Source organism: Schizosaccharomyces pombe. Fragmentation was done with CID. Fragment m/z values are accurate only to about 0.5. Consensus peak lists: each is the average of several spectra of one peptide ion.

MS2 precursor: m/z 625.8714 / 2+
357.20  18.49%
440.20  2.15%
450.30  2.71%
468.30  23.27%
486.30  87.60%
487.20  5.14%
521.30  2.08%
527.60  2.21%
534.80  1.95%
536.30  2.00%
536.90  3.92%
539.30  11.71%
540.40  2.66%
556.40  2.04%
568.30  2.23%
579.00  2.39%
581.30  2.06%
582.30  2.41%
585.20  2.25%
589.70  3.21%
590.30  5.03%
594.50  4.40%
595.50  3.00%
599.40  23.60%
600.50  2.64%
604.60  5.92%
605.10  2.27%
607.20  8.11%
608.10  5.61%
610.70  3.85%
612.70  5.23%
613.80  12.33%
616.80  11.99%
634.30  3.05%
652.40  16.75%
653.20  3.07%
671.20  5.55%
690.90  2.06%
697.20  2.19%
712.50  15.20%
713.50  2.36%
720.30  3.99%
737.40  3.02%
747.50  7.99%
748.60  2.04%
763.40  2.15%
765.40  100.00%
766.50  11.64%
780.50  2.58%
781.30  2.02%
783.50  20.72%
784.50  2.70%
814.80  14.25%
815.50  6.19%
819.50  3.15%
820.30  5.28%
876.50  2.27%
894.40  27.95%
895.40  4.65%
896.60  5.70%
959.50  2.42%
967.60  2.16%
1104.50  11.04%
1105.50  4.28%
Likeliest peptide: GPEALALLEPLK, near certain, 99%
Mods: none; Calculated monoisotopic mass: 1249.7282 Da; Intensity explained: 73%; From protein: N-terminal acetyltransferase B complex subunit arm1 (arm1, Q9Y809)
Annotation:
357.20	y3
450.30	b5-H2O
468.30	b5
486.30	y4
487.20	y4 isotope
521.30	b6-H2O
539.30	b6
540.40	b6 isotope
599.40	y5
600.50	y5 isotope
616.80	parent-H2O++
634.30	b7-H2O
652.40	b7
712.50	y6
713.50	y6 isotope
747.50	b8-H2O
748.60	b8-H2O isotope
765.40	b8
783.50	y7
784.50	y7 isotope
876.50	b9-H2O
894.40	b9
895.40	b9 isotope
896.60	y8
967.60	y9
1104.50	b11
1105.50	b11 isotope